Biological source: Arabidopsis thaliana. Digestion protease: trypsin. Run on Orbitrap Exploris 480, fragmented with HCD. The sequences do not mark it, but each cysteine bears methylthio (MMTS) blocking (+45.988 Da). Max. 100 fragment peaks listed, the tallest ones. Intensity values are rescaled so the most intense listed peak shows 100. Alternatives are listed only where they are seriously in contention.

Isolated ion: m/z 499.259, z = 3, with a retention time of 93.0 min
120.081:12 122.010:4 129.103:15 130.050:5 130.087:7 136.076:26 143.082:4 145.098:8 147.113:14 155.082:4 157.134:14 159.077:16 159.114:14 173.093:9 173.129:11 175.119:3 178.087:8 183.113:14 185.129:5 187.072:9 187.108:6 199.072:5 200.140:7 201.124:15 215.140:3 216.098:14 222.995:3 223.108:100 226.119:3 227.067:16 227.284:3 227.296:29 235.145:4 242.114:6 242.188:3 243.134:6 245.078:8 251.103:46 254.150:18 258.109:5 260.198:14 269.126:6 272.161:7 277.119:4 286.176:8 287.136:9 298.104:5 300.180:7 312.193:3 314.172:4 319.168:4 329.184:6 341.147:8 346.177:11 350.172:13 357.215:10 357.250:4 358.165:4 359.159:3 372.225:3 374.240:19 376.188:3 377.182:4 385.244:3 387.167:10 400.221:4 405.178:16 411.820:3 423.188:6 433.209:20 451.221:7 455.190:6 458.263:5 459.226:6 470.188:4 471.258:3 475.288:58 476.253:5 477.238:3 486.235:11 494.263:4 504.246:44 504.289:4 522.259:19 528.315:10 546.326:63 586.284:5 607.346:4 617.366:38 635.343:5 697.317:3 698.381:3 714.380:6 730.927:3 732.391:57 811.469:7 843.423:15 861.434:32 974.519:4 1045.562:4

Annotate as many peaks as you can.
{"129.103": "y_1-H2O", "130.087": "y_1-NH3", "136.076": "imm Y", "143.082": "int. AA", "145.098": "int. TA-CO", "147.113": "y_1", "155.082": "int. TA-H2O", "157.134": "int. AI-CO", "159.077": "int. DA-CO", "173.093": "int. TA", "173.129": "int. VT-CO", "183.113": "int. VT-H2O", "185.129": "int. AI", "187.072": "int. DA", "201.124": "int. VT", "215.140": "int. IE-CO", "216.098": "int. TN", "223.108": "a_2", "227.067": "int. ED-H2O", "242.188": "y_2-H2O", "243.134": "int. IE", "245.078": "int. ED", "251.103": "b_2", "254.150": "int. VTA-H2O", "258.109": "int. DAA", "260.198": "y_2", "269.126": "int. ATN-H2O", "272.161": "int. VTA", "286.176": "int. TAI", "287.136": "int. ATN", "300.180": "y_6-H2O²⁺", "314.172": "int. AIE", "329.184": "int. TNL", "350.172": "b_3", "357.215": "y_3-NH3", "358.165": "int. IED", "359.159": "int. DAAT", "374.240": "y_3", "385.244": "int. VTAI", "400.221": "int. ATNL", "433.209": "b_4-H2O", "451.221": "b_4", "458.263": "y_4-NH3", "475.288": "y_4", "494.263": "a_5", "504.246": "b_5-H2O", "522.259": "b_5", "528.315": "y_5-H2O", "546.326": "y_5", "607.346": "a_6", "617.366": "y_6", "635.343": "b_6", "714.380": "y_7-H2O", "732.391": "y_7", "843.423": "y_8-H2O", "861.434": "y_8", "974.519": "y_9", "1045.562": "y_10"}

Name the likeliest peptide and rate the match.
1. SYVTAIEDAATNLK, 99%

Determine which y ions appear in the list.
y1, y2, y3, y4, y5, y6, y7, y8, y9 and y10.

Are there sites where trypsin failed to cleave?
The peptide contains none.